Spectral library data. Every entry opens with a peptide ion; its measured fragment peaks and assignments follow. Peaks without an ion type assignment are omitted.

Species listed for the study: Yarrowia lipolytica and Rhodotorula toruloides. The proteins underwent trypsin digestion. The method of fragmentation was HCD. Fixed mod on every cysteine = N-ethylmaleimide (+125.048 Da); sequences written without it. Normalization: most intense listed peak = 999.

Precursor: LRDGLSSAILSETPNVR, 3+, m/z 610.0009
-----
173.13|23 LS-CO internal
175.12|32 y1
189.09|20 SE-CO internal
199.18|25 IL-CO internal
201.12|33 LS internal
217.08|34 SE internal
227.17|19 IL internal
243.14|45 y4^2
284.66|19 y5-H2O^2
293.67|30 y5^2
318.13|22 SET internal
356.19|20 b7-H2O^2
365.20|17 b7^2
388.23|20 y3
391.71|124 b8-H2O^2
392.70|47 y7-H2O^2
400.72|132 b8^2
448.25|22 b9-H2O^2
449.24|51 y8-H2O^2
457.26|103 b9^2
458.25|27 y8^2
468.25|29 y4-NH3
485.28|361 y4
504.79|17 b10-H2O^2
505.78|18 y9-H2O^2
513.80|38 b10^2
548.31|18 b11-H2O^2
555.32|23 b5
557.32|34 b11^2
586.33|386 y5
604.00|81 precursor-H2O^3
642.36|28 b6
672.36|19 b13^2
697.36|47 y6-H2O
711.38|52 b7-H2O
715.37|344 y6
729.39|81 b7
772.43|71 a8
782.41|27 b8-H2O
784.39|145 y7-H2O
800.42|736 b8
802.40|999 y7
885.51|136 a9
897.48|100 y8-H2O
913.51|802 b9
915.49|430 y8
998.59|24 a10
1026.59|144 b10
1028.57|43 y9
1095.61|18 b11-H2O
1113.63|24 b11
1242.67|23 b12
-----
Confidence in the match: 99%

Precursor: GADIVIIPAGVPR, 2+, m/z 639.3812
-----
129.07|18 b2
185.16|21 IV-CO internal
201.12|48 DI-CO internal
213.16|41 IV internal
229.12|18 DI internal
244.09|209 b3
255.14|14 y2-NH3
272.17|47 y2
298.68|18 y6^2
325.19|11 PAGV internal
326.24|27 IVI internal
328.19|32 DIV internal
329.18|219 a4
357.18|281 b4
428.25|136 a5
438.23|47 b5-H2O
441.27|26 DIVI internal
456.24|293 b5
499.30|18 y5
541.33|56 a6
551.32|32 b6-H2O
569.33|265 b6
579.32|12 y6-NH3
596.35|999 y6
654.42|33 a7
664.40|14 b7-H2O
682.41|82 b7
709.43|500 y7
822.52|984 y8
921.58|611 y9
1034.67|21 y10
-----
Confidence in the match: 99%

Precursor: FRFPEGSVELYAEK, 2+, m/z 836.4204
-----
120.08|54 F immonium
129.10|236 y1-H2O
130.09|189 y1-NH3
136.07|368 Y immonium
147.11|449 y1
201.09|46 AE internal
207.11|41 YA-CO internal
235.11|45 YA internal
245.13|32 FP internal
258.14|322 y2-H2O
276.15|388 y2
287.15|238 b2-NH3
304.18|203 b2
329.18|32 y3-H2O
347.19|514 y3
364.15|49 YAE internal
434.22|38 b3-NH3
451.24|95 b3
451.73|43 b8-H2O^2
460.74|40 b8^2
510.26|363 y4
516.25|40 b9-H2O^2
525.26|331 b9^2
572.79|56 b10-H2O^2
581.80|363 b10^2
599.27|32 PEGSVE internal
611.30|45 y11^2
623.34|251 y5
663.33|213 b11^2
677.34|185 b5
684.84|117 y12^2
689.84|36 b12-H2O^2
698.85|139 b12^2
734.37|50 b6
752.38|82 y6
754.37|44 b13-H2O^2
762.89|45 y13^2
763.37|84 b13^2
803.38|38 b7-H2O
821.40|99 b7
827.42|331 precursor-H2O^2
851.45|34 y7
892.47|96 a8
920.46|180 b8
995.50|149 y9
1021.51|115 a9
1049.50|999 b9
1134.59|136 a10
1162.59|927 b10
1221.60|257 y11
1297.66|268 a11
1325.65|719 b11
1396.69|725 b12
1497.74|126 a13
1525.73|738 b13
-----
Confidence in the match: 99%

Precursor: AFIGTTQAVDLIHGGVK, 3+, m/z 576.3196
-----
110.07|19 H immonium
120.08|394 F immonium
129.10|21 y1-H2O
147.11|51 y1
171.11|30 IG internal
191.12|876 a2
219.11|501 b2
230.11|73 TQ internal
233.16|84 FI-CO internal
261.16|34 FI internal
272.16|19 IGT internal
301.15|36 TQA internal
332.20|46 b3
360.22|111 y4
362.23|20 y7^2
389.22|25 b4
469.28|21 y9^2
497.28|196 y5
503.62|70 y15^3
504.79|46 y10^2
559.82|52 y11-H2O^2
560.31|73 y11-NH3^2
568.82|87 y11^2
610.36|160 y6
619.35|206 y12^2
660.87|53 y13-H2O^2
669.87|165 y13^2
689.38|192 y14-H2O^2
698.38|999 y14^2
723.45|118 y7
745.92|243 y15-H2O^2
754.92|799 y15^2
828.46|29 y16^2
838.47|411 y8
937.54|353 y9
1008.58|406 y10
1119.61|45 y11-NH3
1136.64|96 y11
1237.69|39 y12
-----
Confidence in the match: 99%

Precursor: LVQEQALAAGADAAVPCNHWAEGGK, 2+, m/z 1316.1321
-----
258.11|53 QE internal
341.22|95 b3
386.17|57 QEQ internal
390.20|53 y4
461.23|62 y5
647.32|77 y6
669.36|187 b6
782.44|124 b7
853.47|176 b8
924.52|125 b9
1206.49|59 y10-NH3
1223.53|999 y10
1238.63|74 b13
1307.61|82 precursor-NH3^2
1322.60|174 y11
1393.63|86 y12
1408.72|82 b15
1464.67|135 y13
1579.68|132 y14
1650.73|65 y15
1707.75|234 y16
1778.78|215 y17
1849.81|110 y18
1962.90|77 y19
-----
Confidence in the match: 99%